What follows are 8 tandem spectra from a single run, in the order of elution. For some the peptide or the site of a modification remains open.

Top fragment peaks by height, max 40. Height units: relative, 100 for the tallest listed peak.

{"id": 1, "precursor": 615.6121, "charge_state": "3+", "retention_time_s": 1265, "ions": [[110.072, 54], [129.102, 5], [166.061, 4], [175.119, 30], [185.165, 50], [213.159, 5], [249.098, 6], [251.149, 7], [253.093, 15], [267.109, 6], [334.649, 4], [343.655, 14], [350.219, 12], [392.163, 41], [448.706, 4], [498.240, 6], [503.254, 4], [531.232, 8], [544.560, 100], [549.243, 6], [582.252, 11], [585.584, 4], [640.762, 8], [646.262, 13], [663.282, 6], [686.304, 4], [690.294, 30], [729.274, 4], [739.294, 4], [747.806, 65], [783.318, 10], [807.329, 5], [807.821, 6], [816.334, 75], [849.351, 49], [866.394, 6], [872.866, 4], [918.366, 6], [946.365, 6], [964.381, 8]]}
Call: VIHDVC(cam)RN(deam)GEC(cam)VNDR via the M+1 peak
Chance of being right: 60%
Assignments:
110.072 → immonium H
175.119 → y1
185.165 → a2
213.159 → b2
251.149 → int(IH)
253.093 → int(HD)
350.219 → b3
498.240 → b8²⁺
503.254 → y4
531.232 → int(DVC(cam)R)
544.560 → y13³⁺
582.252 → y14³⁺
640.762 → y10²⁺
646.262 → y5-NH3
663.282 → y5
690.294 → y11²⁺
739.294 → y12-NH3²⁺
747.806 → y12²⁺
807.329 → y13-H2O²⁺
807.821 → y13-NH3²⁺
816.334 → y13²⁺
849.351 → y7
946.365 → y8-H2O
964.381 → y8

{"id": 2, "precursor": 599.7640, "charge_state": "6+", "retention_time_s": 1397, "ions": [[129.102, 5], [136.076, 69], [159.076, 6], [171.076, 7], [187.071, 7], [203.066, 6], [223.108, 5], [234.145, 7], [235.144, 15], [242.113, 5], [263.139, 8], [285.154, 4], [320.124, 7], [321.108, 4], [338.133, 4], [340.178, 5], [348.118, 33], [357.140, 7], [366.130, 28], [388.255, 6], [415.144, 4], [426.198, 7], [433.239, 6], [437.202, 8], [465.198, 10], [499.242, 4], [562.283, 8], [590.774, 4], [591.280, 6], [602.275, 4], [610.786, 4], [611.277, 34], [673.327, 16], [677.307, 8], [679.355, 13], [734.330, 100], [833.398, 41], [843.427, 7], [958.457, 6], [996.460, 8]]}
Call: unassigned

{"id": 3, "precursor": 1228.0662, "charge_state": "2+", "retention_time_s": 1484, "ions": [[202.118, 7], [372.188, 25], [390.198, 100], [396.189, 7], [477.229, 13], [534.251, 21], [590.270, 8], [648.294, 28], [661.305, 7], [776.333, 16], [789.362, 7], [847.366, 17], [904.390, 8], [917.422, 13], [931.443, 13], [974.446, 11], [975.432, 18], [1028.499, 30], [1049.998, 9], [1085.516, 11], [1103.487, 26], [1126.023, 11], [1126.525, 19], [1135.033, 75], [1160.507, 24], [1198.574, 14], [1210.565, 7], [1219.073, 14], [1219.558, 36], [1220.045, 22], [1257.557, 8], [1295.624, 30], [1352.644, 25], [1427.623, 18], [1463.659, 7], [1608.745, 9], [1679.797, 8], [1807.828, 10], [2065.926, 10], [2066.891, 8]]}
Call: GEP(ox)GPQGHAGAQGPP(ox)GP(ox)P(ox)GINGSP(ox)GGK
Chance of being right: 40%
Assignments:
372.188 → int(INGS)
396.189 → int(P(ox)GPQ)
590.270 → int(P(ox)GPQGH)
776.333 → b8
847.366 → b9
904.390 → b10
975.432 → b11
1028.499 → y11
1049.998 → y23²⁺
1085.516 → y12
1103.487 → b12
1126.023 → y25-H2O²⁺
1126.525 → y25-NH3²⁺
1135.033 → y25²⁺
1160.507 → b13
1198.574 → y13
1219.558 → prec-NH3²⁺
1257.557 → b14
1295.624 → y14
1352.644 → y15
1427.623 → b16
1608.745 → y18
1679.797 → y19

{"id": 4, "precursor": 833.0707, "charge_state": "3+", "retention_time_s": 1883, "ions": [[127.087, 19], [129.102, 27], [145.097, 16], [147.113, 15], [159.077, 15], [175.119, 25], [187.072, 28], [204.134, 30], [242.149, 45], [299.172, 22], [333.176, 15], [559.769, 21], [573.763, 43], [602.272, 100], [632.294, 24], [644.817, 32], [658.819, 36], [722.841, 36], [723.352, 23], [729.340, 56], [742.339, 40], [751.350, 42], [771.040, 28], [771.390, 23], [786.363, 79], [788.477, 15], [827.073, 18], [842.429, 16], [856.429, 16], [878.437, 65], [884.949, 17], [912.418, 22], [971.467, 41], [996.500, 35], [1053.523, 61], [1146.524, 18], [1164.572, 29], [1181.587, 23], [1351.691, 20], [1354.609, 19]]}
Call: GEAGP(ox)KGEP(ox)GPHGIQGPIGPP(ox)GEEGK
Chance of being right: 70%
Assignments:
129.102 → y1-H2O
147.113 → y1
159.077 → a2
187.072 → b2
204.134 → y2
242.149 → int(P(ox)K)
299.172 → int(GP(ox)K)
333.176 → y3
573.763 → b12²⁺
602.272 → b13²⁺
632.294 → y6
658.819 → b14²⁺
722.841 → b15²⁺
729.340 → y7
742.339 → b8
751.350 → b16²⁺
786.363 → y8
827.073 → prec-H2O³⁺
856.429 → b18²⁺
878.437 → y18²⁺
884.949 → b19²⁺
912.418 → b10
971.467 → y20²⁺
996.500 → y10
1053.523 → y11
1146.524 → b12
1164.572 → y12-NH3
1181.587 → y12
1351.691 → y14

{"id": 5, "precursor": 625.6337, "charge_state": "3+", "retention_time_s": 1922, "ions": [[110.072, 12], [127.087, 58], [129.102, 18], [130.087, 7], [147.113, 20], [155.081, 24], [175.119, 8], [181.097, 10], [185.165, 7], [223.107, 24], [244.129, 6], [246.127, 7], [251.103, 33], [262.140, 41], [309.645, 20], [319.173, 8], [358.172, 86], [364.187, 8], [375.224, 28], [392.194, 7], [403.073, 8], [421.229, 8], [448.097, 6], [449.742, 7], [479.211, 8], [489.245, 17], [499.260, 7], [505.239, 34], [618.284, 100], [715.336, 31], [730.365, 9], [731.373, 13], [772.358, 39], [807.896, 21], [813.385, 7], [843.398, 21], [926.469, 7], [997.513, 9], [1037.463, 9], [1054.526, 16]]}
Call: VQM(ox)KAIDDNQEMPPNK via the M+1 peak
Chance of being right: 50%
Assignments:
129.102 → y1-H2O
130.087 → y1-NH3
147.113 → y1
244.129 → y2-NH3
358.172 → y6²⁺
715.336 → y6
843.398 → y7

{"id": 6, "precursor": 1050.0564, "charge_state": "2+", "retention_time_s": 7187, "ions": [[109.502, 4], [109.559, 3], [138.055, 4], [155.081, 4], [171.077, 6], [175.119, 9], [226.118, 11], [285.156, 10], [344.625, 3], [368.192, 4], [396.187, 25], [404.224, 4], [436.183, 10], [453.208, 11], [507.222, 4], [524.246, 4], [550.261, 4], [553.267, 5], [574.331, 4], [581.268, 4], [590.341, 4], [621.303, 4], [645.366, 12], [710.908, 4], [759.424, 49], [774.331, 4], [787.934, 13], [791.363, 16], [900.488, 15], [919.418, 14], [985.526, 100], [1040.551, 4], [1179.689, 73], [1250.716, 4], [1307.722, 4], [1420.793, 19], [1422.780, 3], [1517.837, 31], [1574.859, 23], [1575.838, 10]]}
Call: GPQGPSGPPGVPGSPGSSRPGLR via the M+1 peak
Chance of being right: 60%
Assignments:
155.081 → b2
175.119 → y1
507.222 → b6-NH3
524.246 → b6
581.268 → b7
710.908 → y15²⁺
759.424 → y16²⁺
787.934 → y17²⁺
1040.551 → prec-H2O²⁺
1420.793 → y15
1517.837 → y16
1574.859 → y17

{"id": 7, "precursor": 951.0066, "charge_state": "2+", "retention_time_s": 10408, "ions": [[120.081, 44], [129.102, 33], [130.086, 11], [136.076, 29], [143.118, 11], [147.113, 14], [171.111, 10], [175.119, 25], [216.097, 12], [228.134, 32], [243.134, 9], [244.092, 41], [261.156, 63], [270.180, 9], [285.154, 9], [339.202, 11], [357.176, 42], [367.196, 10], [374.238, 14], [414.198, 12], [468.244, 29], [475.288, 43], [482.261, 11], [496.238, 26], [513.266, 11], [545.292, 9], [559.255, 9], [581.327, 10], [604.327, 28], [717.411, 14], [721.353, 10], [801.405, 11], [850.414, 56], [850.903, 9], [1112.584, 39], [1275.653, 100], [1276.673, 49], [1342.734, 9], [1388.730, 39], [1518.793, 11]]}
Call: VGLNELYN(-nh3)GQILETIGGK
Chance of being right: 40%
Next best: VGLNELYNGQ(-nh3)ILETIGGK (confidence 30%)
Assignments (first sequence):
129.102 → a2
130.086 → y1-NH3
136.076 → immonium Y
143.118 → int(GL-CO)
147.113 → y1
171.111 → int(GL)
216.097 → int(NE-CO)
228.134 → int(LN)
243.134 → int(EL)
244.092 → int(NE)
261.156 → y3
270.180 → b3
285.154 → int(GLN)
357.176 → int(LNE)
367.196 → b4-NH3
374.238 → y4
414.198 → int(GLNE)
475.288 → y5
496.238 → b5-NH3
513.266 → b5
604.327 → y6
717.411 → y7
1112.584 → y11
1275.653 → y12
1388.730 → y13

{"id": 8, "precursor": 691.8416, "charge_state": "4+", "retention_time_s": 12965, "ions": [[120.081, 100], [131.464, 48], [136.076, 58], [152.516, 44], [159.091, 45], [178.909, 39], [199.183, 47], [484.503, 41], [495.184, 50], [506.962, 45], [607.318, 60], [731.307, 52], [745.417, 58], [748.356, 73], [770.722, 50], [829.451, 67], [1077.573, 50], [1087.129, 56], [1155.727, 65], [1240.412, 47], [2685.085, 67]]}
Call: not identified

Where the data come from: Source organism: Homo sapiens. Label-free proteomic comparison of the two craniopharyngioma subtypes, adamantinomatous (ACP) and papillary (PCP), using frozen tumor tissue. Six ACP and six PCP tumors were each analysed by single-run LC-MS/MS to find subtype-associated protein changes. The sample: material: tumor tissue; clinical group: papillary craniopharyngioma. Peptides were produced with trypsin as the protease. For these measurements the instrument was Q Exactive Plus and fragmentation was done by HCD.